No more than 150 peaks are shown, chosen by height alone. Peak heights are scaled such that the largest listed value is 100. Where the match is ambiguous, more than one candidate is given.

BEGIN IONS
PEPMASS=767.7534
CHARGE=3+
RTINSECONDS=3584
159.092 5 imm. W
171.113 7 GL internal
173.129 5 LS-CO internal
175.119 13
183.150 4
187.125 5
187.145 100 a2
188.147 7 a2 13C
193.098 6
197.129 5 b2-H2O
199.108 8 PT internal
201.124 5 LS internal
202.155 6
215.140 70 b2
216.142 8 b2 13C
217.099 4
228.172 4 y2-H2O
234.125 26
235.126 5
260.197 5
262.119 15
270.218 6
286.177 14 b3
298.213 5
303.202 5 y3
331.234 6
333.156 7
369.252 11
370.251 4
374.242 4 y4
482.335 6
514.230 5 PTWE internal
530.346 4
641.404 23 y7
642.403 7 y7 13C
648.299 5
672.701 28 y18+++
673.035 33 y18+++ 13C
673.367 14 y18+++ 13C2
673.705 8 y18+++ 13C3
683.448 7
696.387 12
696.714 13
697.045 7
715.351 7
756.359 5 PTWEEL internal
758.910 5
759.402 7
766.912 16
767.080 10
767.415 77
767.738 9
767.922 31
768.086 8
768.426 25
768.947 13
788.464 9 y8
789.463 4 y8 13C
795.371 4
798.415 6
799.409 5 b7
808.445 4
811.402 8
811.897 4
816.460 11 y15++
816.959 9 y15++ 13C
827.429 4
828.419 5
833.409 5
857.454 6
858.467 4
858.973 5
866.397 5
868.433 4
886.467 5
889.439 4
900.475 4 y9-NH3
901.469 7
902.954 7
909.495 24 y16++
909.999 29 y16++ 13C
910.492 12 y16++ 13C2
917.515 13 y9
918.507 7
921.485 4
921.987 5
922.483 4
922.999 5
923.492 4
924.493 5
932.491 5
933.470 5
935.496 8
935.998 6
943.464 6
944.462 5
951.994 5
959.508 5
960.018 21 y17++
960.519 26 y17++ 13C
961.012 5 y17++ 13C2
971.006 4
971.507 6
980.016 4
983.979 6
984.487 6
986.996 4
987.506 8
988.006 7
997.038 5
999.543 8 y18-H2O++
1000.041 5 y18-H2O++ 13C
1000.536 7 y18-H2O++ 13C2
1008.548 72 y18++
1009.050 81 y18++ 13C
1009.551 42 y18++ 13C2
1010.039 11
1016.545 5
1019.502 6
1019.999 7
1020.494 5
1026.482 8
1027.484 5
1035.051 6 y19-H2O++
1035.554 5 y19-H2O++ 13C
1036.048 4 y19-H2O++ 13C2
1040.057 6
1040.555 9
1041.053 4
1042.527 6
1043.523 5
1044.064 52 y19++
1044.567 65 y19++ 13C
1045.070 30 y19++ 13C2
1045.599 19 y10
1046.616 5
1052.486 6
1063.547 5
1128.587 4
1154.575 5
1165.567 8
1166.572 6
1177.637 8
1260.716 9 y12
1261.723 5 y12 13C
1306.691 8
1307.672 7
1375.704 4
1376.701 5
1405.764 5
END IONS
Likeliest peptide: TLAPTWEELSKKEFPGLAGVK (99%)
Modified residues: none
Matched intensity: 56%
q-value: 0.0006
Species: Homo sapiens
Observed mass: 2300.238 Da

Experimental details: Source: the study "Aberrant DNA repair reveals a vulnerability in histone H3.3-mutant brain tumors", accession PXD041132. The sample comes from Homo sapiens. The protein sample was treated with trypsin for digestion. The measurements used Q Exactive HF as the mass spectrometer and HCD for fragmentation.